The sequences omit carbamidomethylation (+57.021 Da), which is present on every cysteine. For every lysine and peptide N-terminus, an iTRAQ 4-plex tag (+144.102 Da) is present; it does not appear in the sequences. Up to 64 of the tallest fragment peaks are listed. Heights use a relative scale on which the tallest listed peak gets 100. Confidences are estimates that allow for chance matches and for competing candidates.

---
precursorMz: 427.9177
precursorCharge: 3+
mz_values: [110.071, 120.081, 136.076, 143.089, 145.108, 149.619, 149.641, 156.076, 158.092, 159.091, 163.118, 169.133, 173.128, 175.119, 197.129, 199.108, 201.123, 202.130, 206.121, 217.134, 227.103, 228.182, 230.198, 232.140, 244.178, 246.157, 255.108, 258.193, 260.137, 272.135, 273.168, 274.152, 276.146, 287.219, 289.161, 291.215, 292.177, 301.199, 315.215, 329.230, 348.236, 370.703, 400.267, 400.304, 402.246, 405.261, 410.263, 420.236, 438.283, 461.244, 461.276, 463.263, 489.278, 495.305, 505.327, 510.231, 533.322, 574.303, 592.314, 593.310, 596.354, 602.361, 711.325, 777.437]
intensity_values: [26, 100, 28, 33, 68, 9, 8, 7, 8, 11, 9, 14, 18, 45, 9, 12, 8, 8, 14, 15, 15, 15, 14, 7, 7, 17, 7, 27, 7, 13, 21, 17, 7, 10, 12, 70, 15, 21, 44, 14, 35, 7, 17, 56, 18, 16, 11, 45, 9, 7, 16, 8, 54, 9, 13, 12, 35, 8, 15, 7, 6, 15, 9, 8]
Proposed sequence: QFLFLSINR [0.99]
PTMs: only the fixed ones; Calculated mass: 1280.7363 Da; Precursor mass error: -3.9 ppm; Bonds covered: 8 of 8; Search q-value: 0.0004; Observed mass: 1280.731 Da; Order taken from the database: none
What each peak is: 120.081 [Imm-F]; 145.108 [tag ion]; 489.278 [y4]; 175.119 [y1]; 420.236 [b2]; 533.322 [b3]; 273.168 [b1]; 402.246 [y3]; 461.276 [int. LFLS]; 602.361 [y5]; 505.327 [a3]; 272.135 [y2-NH3]; 289.161 [y2]; 158.092 [y1-NH3]

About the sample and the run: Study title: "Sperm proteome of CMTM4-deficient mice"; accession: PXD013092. Taxonomy: Mus musculus. The peptides come from proteins digested with trypsin. Analysis was carried out on Q Exactive.